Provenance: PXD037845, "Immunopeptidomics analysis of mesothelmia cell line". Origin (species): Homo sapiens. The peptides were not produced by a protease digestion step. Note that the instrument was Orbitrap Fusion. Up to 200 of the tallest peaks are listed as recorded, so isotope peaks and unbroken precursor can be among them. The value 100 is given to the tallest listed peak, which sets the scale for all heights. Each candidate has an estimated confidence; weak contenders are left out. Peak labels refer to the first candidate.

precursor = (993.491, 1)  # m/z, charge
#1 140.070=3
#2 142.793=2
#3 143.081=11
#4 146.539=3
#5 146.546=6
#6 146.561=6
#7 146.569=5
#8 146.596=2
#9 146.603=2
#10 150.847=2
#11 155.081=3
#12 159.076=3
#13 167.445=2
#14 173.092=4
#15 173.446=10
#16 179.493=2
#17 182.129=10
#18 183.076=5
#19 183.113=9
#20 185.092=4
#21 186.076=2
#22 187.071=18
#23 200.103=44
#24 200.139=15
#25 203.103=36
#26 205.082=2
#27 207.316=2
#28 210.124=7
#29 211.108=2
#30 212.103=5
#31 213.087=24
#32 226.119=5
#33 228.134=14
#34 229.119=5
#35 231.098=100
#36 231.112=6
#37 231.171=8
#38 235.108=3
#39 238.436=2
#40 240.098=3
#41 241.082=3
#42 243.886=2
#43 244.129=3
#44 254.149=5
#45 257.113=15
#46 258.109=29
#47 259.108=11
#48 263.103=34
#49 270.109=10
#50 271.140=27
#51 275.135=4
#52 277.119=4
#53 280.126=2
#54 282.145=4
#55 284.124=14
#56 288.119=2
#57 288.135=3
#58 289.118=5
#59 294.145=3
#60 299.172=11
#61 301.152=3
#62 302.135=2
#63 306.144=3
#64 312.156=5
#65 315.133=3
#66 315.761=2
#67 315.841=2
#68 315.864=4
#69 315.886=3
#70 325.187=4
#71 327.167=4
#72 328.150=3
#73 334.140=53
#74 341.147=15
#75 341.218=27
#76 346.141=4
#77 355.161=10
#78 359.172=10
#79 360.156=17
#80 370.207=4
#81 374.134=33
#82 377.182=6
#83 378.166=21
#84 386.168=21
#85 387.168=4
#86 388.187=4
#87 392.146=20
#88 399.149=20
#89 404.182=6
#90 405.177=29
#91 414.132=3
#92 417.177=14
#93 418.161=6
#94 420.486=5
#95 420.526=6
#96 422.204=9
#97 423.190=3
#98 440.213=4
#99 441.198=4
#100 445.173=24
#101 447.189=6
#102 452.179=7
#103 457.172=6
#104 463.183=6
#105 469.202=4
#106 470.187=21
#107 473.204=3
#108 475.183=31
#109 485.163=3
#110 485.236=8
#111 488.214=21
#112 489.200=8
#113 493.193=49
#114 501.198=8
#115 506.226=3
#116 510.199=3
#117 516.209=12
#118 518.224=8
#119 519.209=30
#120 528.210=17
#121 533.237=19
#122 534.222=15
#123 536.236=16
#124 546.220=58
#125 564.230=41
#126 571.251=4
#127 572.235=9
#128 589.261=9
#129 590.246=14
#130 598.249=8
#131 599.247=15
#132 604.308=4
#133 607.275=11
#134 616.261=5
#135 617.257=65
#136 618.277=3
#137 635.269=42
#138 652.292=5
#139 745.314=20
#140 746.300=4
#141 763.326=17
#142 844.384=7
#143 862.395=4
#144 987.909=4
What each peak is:
y2	231.171
b2	231.098
b3	378.166
b4	493.193
b5	564.230
b6	635.269
b7	763.326
b8	862.395
y3-H2O	341.218
b4-H2O	475.183
b5-H2O	546.220
b6-H2O	617.257
b7-H2O	745.314
b7-NH3	746.300
b8-H2O	844.384
a2	203.103
a5	536.236
a6	607.275
DAA internal	258.109
AAQ internal	271.140
AQV internal	299.172
FDA internal	334.140
AAQV internal	370.207
EFD-H2O internal	374.134
DAAQ internal	386.168
EFD internal	392.146
FDAA internal	405.177
EFDA internal	463.183
DAAQ internal M+1	387.168
Plausible peptides:
1) TEFDAAQVL: very high
Modified residues: none | Chemical formula: C44H68N10O16 | Explained intensity: 48% | Protein match: Transforming growth factor-beta receptor-associated protein 1 (TGFBRAP1, Q8WUH2) | Residues: 746-754 | Protein's organism: Homo sapiens | Observed mass: 992.484 Da | Order taken from the database: T1-E2